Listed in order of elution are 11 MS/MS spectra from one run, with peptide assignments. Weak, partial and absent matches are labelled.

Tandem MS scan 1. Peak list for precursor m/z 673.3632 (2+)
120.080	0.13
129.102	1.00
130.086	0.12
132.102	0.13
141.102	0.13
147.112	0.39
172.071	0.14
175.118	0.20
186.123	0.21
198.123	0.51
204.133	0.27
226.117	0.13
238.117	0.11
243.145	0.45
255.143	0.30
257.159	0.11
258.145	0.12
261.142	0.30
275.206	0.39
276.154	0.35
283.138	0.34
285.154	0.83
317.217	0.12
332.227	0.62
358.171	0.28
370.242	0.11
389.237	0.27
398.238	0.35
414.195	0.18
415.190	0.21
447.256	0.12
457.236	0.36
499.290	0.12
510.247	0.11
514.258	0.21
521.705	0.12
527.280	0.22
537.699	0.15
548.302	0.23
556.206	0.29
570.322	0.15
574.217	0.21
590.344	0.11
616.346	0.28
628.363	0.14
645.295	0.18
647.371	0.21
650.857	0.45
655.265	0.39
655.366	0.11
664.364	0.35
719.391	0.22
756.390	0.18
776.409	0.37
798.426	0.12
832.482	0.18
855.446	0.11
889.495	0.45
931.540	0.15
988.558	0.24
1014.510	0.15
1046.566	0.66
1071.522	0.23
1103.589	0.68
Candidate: GK(glut)DVIEVTDKK
Chance of being right: 55%
Neutral mass: 1344.712 Da
Peak assignments: 147.112 = y1+, 275.206 = y2+, 590.344 = y5+, 719.391 = y6+, 832.482 = y7+, 931.540 = y8+, 1046.566 = y9+, 415.190 = b3+, 514.258 = b4+, 756.390 = b6+, 855.446 = b7+, 1071.522 = b9+, 129.102 = y1-H2O+, 130.086 = y1-NH3+, 664.364 = precursor-H2O++

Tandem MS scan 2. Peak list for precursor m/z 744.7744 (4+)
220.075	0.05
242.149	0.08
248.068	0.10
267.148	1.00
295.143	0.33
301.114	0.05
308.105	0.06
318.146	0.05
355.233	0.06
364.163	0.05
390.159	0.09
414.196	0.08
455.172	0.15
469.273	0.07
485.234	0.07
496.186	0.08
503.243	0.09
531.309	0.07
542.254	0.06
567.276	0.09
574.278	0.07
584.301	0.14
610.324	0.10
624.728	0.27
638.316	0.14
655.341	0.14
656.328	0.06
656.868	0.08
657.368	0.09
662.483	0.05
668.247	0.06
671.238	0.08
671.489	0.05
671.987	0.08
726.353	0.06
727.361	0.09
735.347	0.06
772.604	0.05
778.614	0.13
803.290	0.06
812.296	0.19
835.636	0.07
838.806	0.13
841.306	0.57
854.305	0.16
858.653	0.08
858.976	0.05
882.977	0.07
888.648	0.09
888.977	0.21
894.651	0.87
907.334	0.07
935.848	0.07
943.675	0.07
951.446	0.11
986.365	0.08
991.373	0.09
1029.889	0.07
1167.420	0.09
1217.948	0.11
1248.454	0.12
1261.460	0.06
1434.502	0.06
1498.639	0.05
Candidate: FFC(cam)STS(fo)C(cam)STGHANNEPC(cam)HGEGSC(cam)GC(cam)K
Chance of being right: 60%
Alternative assignments: FFC(cam)S(fo)TSC(cam)STGHANNEPC(cam)HGEGSC(cam)GC(cam)K, probability 10%; FFC(cam)ST(fo)SC(cam)STGHANNEPC(cam)HGEGSC(cam)GC(cam)K, probability 10%; FFC(cam)STSC(cam)S(fo)TGHANNEPC(cam)HGEGSC(cam)GC(cam)K, probability 5%
Positional isomers that this scan does not fully resolve.
Neutral mass: 2975.068 Da
Peak assignments for the leading candidate: 364.163 = y3+, 668.247 = y6+, 854.305 = y8+, 991.373 = y9+, 496.186 = y9++, 1248.454 = y11+, 624.728 = y11++, 803.290 = y14++, 838.806 = y15++, 907.334 = y16++, 935.848 = y17++, 986.365 = y18++, 1029.889 = y19++, 1167.420 = y21++, 778.614 = y21+++, 1217.948 = y22++, 812.296 = y22+++, 1261.460 = y23++, 841.306 = y23+++, 894.651 = y24+++, 671.238 = y24++++, 943.675 = y25+++, 295.143 = b2+, 455.172 = b3+, 267.148 = a2+, 220.075 = internal C(cam)S-CO, 248.068 = internal C(cam)S, 308.105 = internal FC(cam), 671.489 = y24++++ isotope

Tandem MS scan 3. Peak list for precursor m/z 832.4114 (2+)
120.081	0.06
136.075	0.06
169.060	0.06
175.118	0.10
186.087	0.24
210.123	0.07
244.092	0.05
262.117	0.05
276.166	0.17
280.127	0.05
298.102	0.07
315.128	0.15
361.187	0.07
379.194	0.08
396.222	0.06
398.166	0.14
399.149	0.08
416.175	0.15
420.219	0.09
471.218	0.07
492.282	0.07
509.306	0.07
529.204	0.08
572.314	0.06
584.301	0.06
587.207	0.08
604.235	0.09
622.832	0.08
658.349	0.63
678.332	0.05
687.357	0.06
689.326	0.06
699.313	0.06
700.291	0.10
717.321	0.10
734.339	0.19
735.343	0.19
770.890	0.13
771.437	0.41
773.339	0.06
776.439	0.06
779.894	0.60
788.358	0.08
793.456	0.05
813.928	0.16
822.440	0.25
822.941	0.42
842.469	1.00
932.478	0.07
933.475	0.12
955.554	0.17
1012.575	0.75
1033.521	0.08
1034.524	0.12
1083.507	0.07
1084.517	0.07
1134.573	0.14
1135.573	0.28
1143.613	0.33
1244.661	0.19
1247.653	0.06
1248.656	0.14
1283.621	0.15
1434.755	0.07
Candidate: ANETMGIALGM(cam)IETR
Chance of being right: 40%
Alternative assignments: ANETMGIALGMIE(cam)TR, probability 30%
Positional isomers that this scan does not fully resolve.
Neutral mass: 1662.808 Da
Peak assignments for the leading candidate: 175.118 = y1+, 276.166 = y2+, 186.087 = b2+, 315.128 = b3+, 416.175 = b4+, 604.235 = b6+, 717.321 = b7+, 788.358 = b8+, 689.326 = y5-NH3+, 169.060 = b2-NH3+, 298.102 = b3-NH3+, 398.166 = b4-H2O+, 399.149 = b4-NH3+, 529.204 = b5-H2O+, 587.207 = b6-NH3+, 699.313 = b7-H2O+, 700.291 = b7-NH3+

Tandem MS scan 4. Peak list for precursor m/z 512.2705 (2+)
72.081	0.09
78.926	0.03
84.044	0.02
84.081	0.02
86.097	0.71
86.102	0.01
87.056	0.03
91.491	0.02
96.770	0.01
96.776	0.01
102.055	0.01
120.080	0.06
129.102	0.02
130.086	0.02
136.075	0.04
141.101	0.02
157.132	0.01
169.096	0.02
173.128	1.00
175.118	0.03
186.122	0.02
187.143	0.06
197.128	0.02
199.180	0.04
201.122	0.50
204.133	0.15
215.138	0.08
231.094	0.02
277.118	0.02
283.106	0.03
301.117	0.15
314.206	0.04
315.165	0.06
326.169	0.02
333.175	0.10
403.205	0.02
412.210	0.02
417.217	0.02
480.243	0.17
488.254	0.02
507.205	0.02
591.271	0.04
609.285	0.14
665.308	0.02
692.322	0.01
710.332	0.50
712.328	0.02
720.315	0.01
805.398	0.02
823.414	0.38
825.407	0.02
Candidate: SLITEFEK(cam)
Chance of being right: 60%
Alternative assignments: SLITEFE(cam)K, probability 15%
Positional isomers that this scan does not fully resolve.
Neutral mass: 1022.526 Da
Peak assignments for the leading candidate: 204.133 = y1+, 333.175 = y2+, 480.243 = y3+, 609.285 = y4+, 710.332 = y5+, 823.414 = y6+, 412.210 = y6++, 201.122 = b2+, 314.206 = b3+, 186.122 = y1-H2O+, 315.165 = y2-H2O+, 591.271 = y4-H2O+, 692.322 = y5-H2O+, 805.398 = y6-H2O+, 403.205 = y6-H2O++, 173.128 = a2+, 187.143 = internal IT-CO, 197.128 = internal IT-H2O, 215.138 = internal IT, 231.094 = internal TE, 277.118 = internal EF, 507.205 = internal TEFE, 84.044 = E-H2O immonium, 86.097 = L/I immonium, 102.055 = E immonium, 120.080 = F immonium

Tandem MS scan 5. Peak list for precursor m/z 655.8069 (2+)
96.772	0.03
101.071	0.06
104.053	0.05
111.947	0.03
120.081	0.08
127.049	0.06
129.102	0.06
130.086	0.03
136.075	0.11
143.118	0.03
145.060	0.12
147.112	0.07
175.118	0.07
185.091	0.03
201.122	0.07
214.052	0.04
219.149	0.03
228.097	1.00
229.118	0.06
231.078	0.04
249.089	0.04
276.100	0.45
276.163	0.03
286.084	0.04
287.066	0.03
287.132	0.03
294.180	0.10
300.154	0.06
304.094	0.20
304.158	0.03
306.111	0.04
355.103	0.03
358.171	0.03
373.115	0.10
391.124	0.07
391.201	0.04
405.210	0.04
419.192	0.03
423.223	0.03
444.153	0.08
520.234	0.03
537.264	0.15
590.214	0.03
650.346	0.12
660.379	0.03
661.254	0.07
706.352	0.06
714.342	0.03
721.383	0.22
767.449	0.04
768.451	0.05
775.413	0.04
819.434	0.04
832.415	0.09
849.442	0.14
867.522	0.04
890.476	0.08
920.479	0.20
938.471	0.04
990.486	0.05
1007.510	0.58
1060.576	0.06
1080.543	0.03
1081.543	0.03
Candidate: (cam)-DMSAQALNEFK
Chance of being right: 35%
Alternative assignments: DM(cam)SAQALNEFK, probability 25%; D(cam)MSAQALNEFK, probability 10%
Positional isomers that this scan does not fully resolve.
Neutral mass: 1309.599 Da
Peak assignments for the leading candidate: 147.112 = y1+, 294.180 = y2+, 423.223 = y3+, 537.264 = y4+, 650.346 = y5+, 721.383 = y6+, 849.442 = y7+, 920.479 = y8+, 1007.510 = y9+, 304.094 = b2+, 391.124 = b3+, 590.214 = b5+, 661.254 = b6+, 129.102 = y1-H2O+, 130.086 = y1-NH3+, 405.210 = y3-H2O+, 520.234 = y4-NH3+, 832.415 = y7-NH3+, 990.486 = y9-NH3+, 286.084 = b2-H2O+, 373.115 = b3-H2O+, 444.153 = b4-H2O+, 145.060 = a1+, 276.100 = a2+, 287.132 = internal SAQ, 358.171 = internal SAQA, 101.071 = Q immonium, 104.053 = M immonium, 120.081 = F immonium

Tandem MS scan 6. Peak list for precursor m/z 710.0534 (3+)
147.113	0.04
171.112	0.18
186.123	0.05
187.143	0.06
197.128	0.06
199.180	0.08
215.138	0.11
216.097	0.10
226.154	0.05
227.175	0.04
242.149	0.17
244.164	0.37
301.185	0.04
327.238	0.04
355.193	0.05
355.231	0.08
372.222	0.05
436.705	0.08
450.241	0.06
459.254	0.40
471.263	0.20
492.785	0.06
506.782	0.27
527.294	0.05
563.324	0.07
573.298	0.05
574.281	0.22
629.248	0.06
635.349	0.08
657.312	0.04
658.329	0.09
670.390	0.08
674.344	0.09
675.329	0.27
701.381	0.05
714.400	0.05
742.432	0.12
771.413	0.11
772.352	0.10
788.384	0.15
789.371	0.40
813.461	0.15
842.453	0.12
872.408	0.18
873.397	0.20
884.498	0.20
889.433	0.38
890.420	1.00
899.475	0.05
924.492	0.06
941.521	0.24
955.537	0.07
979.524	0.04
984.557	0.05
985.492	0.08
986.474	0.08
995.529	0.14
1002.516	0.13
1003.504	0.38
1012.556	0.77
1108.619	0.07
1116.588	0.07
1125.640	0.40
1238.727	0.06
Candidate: no confident match
Neutral mass: 2127.138 Da

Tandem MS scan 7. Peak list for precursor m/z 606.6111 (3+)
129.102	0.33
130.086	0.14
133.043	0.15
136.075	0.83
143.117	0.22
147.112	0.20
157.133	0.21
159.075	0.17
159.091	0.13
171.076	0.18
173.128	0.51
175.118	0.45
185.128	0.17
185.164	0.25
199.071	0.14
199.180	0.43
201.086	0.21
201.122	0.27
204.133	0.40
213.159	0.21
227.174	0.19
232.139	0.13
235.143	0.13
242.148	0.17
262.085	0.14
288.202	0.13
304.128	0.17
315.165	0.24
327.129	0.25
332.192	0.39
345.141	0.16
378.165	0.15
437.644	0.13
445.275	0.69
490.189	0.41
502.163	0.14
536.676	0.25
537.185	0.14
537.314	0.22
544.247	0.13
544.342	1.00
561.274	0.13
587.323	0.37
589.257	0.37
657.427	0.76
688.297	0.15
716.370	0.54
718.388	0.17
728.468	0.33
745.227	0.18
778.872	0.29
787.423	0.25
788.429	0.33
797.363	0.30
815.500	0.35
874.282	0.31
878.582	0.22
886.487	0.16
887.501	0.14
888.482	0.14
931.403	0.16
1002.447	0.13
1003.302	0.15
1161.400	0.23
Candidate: C(cam)TC(cam)MVAEESAIVLQGK, carrying a sodium ion in place of a proton (+21.982 Da) at an undetermined site
Chance of being right: 90%
Neutral mass: 1816.811 Da
Peak assignments: 147.112 = y1+, 204.133 = y2+, 332.192 = y3+, 445.275 = y4+, 544.342 = y5+, 657.427 = y6+, 728.468 = y7+, 815.500 = y8+, 778.872 = y14++, 262.085 = b2+, 874.282 = b7+, 1161.400 = b10+, 129.102 = y1-H2O+, 130.086 = y1-NH3+, 315.165 = y3-NH3+, 133.043 = a1+

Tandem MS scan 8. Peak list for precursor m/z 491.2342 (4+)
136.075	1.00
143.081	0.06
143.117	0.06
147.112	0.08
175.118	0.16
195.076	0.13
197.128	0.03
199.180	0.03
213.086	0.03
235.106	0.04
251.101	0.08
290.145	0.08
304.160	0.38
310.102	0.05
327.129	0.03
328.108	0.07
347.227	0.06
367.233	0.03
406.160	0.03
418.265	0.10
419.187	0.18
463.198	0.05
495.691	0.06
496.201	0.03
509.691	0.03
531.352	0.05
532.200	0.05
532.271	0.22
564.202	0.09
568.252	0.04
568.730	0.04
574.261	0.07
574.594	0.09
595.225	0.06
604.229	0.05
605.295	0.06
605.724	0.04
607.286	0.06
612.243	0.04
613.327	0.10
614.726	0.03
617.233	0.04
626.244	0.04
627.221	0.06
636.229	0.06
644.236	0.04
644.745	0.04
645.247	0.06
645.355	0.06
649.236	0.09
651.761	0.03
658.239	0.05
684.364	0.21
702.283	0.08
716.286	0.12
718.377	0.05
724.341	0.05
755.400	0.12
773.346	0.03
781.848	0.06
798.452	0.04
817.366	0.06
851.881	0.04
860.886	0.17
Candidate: AAVSADSSGSFIGGGELASLK, carrying a potassium ion in place of a proton (+37.956 Da) at an undetermined site
Chance of being right: 40%
Neutral mass: 1960.908 Da
Peak assignments: 147.112 = y1+, 347.227 = y3+, 418.265 = y4+, 531.352 = y5+, 781.848 = y16++, 817.366 = y17++, 860.886 = y18++, 143.081 = b2+, 773.346 = y16-NH3++, 851.881 = y18-H2O++

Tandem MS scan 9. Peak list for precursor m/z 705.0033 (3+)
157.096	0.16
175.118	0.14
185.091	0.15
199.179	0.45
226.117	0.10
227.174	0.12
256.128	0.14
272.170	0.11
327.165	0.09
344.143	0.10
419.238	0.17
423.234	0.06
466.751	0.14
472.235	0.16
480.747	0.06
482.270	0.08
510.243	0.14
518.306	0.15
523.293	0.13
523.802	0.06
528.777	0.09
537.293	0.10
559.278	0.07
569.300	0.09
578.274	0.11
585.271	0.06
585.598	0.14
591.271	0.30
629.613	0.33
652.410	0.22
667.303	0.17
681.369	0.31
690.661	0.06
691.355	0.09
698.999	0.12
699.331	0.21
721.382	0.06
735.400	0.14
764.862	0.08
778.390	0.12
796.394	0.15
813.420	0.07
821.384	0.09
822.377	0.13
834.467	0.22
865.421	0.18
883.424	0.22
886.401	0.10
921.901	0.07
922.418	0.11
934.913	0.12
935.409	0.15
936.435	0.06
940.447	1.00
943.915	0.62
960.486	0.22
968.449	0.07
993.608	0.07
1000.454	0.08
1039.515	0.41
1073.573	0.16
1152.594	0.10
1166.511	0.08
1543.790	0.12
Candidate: LIDQDQVPVVFGGWTSASR, carrying a calcium ion in place of two protons (+37.947 Da) at an undetermined site
Chance of being right: 40%
Neutral mass: 2111.988 Da
Peak assignments: 175.118 = y1+, 821.384 = y8+, 968.449 = y9+, 822.377 = y15++, 886.401 = y16++, 591.271 = y16+++, 943.915 = y17++, 629.613 = y17+++, 1000.454 = y18++, 667.303 = y18+++, 227.174 = b2+, 934.913 = y17-H2O++, 935.409 = y17-NH3++, 199.179 = a2+, 698.999 = precursor-H2O+++, 699.331 = precursor-NH3+++

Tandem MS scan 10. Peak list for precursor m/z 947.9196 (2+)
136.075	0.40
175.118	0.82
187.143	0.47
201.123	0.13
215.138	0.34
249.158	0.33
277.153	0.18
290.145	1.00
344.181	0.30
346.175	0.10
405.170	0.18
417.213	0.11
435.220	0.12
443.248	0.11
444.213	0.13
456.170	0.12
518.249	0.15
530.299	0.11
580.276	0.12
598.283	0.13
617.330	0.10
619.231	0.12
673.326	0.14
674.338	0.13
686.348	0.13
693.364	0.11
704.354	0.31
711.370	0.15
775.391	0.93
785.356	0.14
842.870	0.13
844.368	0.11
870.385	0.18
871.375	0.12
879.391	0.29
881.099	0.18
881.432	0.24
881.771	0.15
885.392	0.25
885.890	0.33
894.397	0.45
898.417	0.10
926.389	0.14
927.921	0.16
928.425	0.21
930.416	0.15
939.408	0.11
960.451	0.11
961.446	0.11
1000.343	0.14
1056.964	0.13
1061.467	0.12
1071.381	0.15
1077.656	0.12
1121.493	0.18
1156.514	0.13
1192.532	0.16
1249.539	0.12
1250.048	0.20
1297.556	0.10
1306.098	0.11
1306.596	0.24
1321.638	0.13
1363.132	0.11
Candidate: YISYALLAGDASVLDDR plus an iron(III) ion in place of three protons (+52.911 Da), site not determined
Chance of being right: 85%
Neutral mass: 1893.825 Da
Peak assignments: 175.118 = y1+, 290.145 = y2+, 405.170 = y3+, 518.249 = y4+, 617.330 = y5+, 704.354 = y6+, 775.391 = y7+, 1000.343 = y9+, 1071.381 = y10+, 1297.556 = y12+, 277.153 = b2+, 598.283 = b5+, 711.370 = b6+, 686.348 = y6-H2O+, 346.175 = b3-H2O+, 580.276 = b5-H2O+, 693.364 = b6-H2O+, 249.158 = a2+, 939.408 = precursor-NH3++, 201.123 = internal IS, 435.220 = internal ISYA, 136.075 = Y immonium

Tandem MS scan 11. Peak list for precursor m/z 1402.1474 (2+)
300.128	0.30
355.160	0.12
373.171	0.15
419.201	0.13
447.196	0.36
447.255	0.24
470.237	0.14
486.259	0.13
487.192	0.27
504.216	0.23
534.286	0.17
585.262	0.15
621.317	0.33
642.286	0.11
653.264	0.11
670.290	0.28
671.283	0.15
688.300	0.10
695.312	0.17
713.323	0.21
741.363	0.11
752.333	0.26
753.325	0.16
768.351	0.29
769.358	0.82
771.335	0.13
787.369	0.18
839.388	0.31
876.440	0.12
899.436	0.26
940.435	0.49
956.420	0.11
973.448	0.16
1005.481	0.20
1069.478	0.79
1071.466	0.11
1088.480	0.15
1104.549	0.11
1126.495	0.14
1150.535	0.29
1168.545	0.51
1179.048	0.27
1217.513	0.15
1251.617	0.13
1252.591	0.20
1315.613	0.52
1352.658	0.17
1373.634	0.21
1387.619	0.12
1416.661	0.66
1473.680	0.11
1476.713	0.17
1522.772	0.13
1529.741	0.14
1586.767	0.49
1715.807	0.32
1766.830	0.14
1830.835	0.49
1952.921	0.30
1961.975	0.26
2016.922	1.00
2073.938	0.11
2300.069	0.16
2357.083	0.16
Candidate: (cam)-AGNFGPSVWDEGLTFVETAM(ox)SSGGSVK
Chance of being right: 55%
Neutral mass: 2802.280 Da
Peak assignments: 447.255 = y5+, 534.286 = y6+, 621.317 = y7+, 768.351 = y8+, 839.388 = y9+, 940.435 = y10+, 1069.478 = y11+, 1168.545 = y12+, 1315.613 = y13+, 1416.661 = y14+, 1529.741 = y15+, 1586.767 = y16+, 1715.807 = y17+, 1830.835 = y18+, 2016.922 = y19+, 2300.069 = y22+, 1150.535 = y22++, 2357.083 = y23+, 1179.048 = y23++, 1252.591 = y24++, 300.128 = b3+, 447.196 = b4+, 504.216 = b5+, 688.300 = b7+, 787.369 = b8+, 973.448 = b9+, 1088.480 = b10+, 1217.513 = b11+, 1387.619 = b13+, 876.440 = y10-CH4SO+, 1005.481 = y11-CH4SO+, 1104.549 = y12-CH4SO+, 1251.617 = y13-CH4SO+, 1352.658 = y14-CH4SO+, 1522.772 = y16-CH4SO+, 1766.830 = y18-CH4SO+, 1952.921 = y19-CH4SO+, 487.192 = b5-NH3+, 670.290 = b7-H2O+, 769.358 = b8-H2O+, 956.420 = b9-NH3+, 419.201 = a4+, 470.237 = internal PSVW, 585.262 = internal PSVWD

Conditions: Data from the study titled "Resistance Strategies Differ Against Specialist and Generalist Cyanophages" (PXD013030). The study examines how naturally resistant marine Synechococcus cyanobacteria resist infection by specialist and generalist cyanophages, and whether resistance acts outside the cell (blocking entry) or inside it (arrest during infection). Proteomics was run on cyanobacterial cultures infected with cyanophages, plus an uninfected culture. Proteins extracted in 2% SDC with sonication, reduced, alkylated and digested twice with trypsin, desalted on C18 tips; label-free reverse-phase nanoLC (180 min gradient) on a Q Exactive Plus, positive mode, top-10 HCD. Conditions of this sample: organism: Synechococcus; treatment: cyanophage infection. The protease used was trypsin. Fragmentation was done with HCD.